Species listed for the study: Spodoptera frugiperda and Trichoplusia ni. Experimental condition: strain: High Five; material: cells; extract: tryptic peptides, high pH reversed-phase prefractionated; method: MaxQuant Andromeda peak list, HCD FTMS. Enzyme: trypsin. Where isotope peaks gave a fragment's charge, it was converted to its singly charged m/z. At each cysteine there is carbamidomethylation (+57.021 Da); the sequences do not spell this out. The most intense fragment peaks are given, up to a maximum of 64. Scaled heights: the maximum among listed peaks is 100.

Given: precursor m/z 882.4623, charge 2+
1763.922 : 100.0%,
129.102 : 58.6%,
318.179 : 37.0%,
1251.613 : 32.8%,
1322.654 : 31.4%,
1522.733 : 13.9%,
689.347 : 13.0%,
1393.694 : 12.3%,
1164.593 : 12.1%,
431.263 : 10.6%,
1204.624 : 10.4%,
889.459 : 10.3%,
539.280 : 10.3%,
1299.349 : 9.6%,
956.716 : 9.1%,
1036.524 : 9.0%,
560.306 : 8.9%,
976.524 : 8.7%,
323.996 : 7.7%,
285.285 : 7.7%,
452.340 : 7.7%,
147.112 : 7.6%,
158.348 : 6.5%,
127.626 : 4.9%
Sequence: KLEAASGAFTVEEIGNK
Probability: 0.99
Mods: none; Chemical formula: C77H126N20O27; Calculated mass: 1762.9101 Da; Share of listed intensity explained: 86%; Protein match: Nucleolar GTP-binding protein 2 (LOC113501444, A0A7E5WCK4); Protein's organism: Trichoplusia ni; Neutral mass: 1762.910 Da; Residues whose order the peaks leave open: K1-L2, G7-A8, G15-N16
Assignments: y1 = 147.11 | y3 = 318.18 | y4 = 431.26 | y5 = 560.31 | y6 = 689.35 | y8 = 889.46 | y9 = 1036.52 | y11 = 1164.59 | y12 = 1251.61 | y13 = 1322.65 | y14 = 1393.69 | y15 = 1522.73 | b10 = 976.52 | b12 = 1204.62 | y1-18 = 129.10 | parent = 1763.92